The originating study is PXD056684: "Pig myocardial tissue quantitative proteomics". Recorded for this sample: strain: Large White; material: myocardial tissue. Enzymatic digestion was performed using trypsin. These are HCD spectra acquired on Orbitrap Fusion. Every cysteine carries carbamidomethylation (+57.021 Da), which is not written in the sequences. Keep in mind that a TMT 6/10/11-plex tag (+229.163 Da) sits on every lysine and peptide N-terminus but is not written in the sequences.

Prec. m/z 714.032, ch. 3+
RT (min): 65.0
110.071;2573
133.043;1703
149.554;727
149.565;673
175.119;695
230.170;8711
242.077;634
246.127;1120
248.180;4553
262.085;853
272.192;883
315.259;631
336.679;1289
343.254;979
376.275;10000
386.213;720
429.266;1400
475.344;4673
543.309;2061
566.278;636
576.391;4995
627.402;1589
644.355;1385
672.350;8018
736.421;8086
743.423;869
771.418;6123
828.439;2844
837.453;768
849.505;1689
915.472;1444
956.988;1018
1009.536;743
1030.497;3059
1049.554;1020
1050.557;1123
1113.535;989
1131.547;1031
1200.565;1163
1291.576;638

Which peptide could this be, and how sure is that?
1. AQNEVGSDTCICTVK | 99%

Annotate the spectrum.
133.043: immonium C(cam)
230.170: intact tag
262.085: internal TC
376.275: y1+
429.266: b2+
475.344: y2+
543.309: b3+
576.391: y3+
644.355: a4+
672.350: b4+
736.421: y4+
743.423: a5+
771.418: b5+
828.439: b6+
849.505: y5+
915.472: b7+
1009.536: y6+
1030.497: b8+
1113.535: b9-H2O+
1131.547: b9+
1291.576: b10+

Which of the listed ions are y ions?
y1, y2, y3, y4, y5 and y6.

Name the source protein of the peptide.
Titin (A0A480SN35), residues 1058 to 1072 (not unique: other genes encoding it, 1).